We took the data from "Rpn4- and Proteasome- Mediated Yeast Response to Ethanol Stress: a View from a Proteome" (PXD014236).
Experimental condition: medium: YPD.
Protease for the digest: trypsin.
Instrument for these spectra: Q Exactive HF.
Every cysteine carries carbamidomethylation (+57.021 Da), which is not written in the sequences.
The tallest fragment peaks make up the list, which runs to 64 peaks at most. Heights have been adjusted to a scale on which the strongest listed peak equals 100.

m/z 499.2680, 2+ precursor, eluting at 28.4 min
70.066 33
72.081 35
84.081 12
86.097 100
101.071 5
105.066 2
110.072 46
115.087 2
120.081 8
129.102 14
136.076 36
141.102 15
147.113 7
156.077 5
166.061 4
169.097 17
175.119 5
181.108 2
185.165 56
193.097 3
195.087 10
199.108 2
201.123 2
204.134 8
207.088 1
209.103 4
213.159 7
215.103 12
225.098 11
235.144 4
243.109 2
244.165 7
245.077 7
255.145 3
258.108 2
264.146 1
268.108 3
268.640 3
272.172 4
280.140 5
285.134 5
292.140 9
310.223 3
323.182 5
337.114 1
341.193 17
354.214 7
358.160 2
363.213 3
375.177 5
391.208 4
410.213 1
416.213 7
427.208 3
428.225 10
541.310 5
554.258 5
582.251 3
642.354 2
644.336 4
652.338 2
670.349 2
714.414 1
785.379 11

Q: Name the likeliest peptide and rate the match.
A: LVDELSHGK, probability 0.99

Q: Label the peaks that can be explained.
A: {"y1+ +K": 147.113, "y2+ +G": 204.134, "y3+ +H": 341.193, "y4+ +S": 428.225, "y5+ +L": 541.310, "y6+ +E": 670.349, "y7+ +D": 785.379, "b2+ +LV": 213.159, "y1-H2O+": 129.102, "y3-H2O+": 323.182, "y4-H2O+": 410.213, "y6-H2O+": 652.338, "a2+": 185.165, "HG internal": 195.087, "LS internal": 201.123, "SH-H2O internal": 207.088, "VD internal": 215.103, "SH internal": 225.098, "DE internal": 245.077, "DEL internal": 358.160, "imm(V)": 72.081, "imm(K-NH3)": 84.081, "imm(L/I)": 86.097, "imm(H)": 110.072}

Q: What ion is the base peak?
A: At m/z 86.097 the ion is imm(L/I), which denotes the immonium ion of leucine or isoleucine.

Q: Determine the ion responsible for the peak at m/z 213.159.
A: The peak at m/z 213.159 is b2+: the first 2 residues (LV), charge 1+.

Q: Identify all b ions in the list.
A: b2.

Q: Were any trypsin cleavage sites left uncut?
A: Count: 0.